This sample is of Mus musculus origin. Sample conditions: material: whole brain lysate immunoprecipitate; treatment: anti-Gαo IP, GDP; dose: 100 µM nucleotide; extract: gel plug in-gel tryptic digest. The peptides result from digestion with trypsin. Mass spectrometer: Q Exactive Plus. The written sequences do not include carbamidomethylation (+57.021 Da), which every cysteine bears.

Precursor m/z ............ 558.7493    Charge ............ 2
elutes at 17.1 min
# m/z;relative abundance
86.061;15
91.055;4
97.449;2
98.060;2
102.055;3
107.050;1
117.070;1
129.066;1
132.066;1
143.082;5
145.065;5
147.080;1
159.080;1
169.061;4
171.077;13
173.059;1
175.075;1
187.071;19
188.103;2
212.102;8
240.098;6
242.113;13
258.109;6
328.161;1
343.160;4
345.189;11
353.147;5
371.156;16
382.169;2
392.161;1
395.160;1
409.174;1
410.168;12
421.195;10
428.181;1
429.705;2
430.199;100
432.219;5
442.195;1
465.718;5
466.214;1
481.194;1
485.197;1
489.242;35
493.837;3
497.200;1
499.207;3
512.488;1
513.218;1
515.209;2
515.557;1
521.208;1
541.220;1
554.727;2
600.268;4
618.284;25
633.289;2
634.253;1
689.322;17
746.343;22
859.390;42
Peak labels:
345.189: y3 +P[+15.9949]GR
432.219: y4 +S
489.242: y5 +G
618.284: y6 +E
689.322: y7 +A
746.343: y8 +G
465.718: y10++ +SP
187.071: b2 +EG
371.156: b4 +SP
428.181: b5 +G
328.161: y3-NH3
600.268: y6-H2O
169.061: b2-H2O
353.147: b4-H2O
410.168: b5-H2O
102.055: a1
343.160: a4
129.066: int GA
143.082: int P[+15.9949]G-CO
171.077: int P[+15.9949]G
240.098: int GAE-H2O
242.113: int GSP
258.109: int GAE
Top candidate: EGSPGAEGSP[+15.9949]GR - 70%